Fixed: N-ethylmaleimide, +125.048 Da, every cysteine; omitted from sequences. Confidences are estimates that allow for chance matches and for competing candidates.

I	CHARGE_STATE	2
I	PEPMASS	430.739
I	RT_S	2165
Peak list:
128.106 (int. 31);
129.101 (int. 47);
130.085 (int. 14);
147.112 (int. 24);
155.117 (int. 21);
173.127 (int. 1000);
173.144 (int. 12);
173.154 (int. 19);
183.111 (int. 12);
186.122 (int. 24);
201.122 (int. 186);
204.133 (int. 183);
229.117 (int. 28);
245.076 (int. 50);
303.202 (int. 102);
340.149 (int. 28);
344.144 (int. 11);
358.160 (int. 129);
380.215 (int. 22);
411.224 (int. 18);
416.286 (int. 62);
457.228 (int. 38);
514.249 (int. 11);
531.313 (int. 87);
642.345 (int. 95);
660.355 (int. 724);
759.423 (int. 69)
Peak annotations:
y1: 147.112
y2: 204.133
y3: 303.202
y4: 416.286
y5: 531.313
y6: 660.355
y7: 759.423
y7(2+): 380.215
b2: 201.122
y1-H2O: 129.101
y1-NH3: 130.085
y2-H2O: 186.122
y6-H2O: 642.345
b2-H2O: 183.111
a2: 173.127
internal VE: 229.117
internal ED: 245.076
internal EDL-H2O: 340.149
internal VED: 344.144
internal EDL: 358.160
internal VEDL: 457.228
Peptide call: TVEDLVGK
Reliability: 0.99
Could also be: n/a
Modified residues: none | Molecular formula: C37H65N9O14 | Bonds covered: 7 of 7 | Precursor neutral mass: 859.463 Da | Residues whose order the peaks leave open: none

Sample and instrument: The study covers Yarrowia lipolytica and Rhodotorula toruloides. Conditions of this sample: strain: IFO0880; material: cells; method: label-free data-dependent acquisition, Orbitrap Fusion Lumos. The proteins underwent trypsin digestion. Ion dissociation was performed by HCD.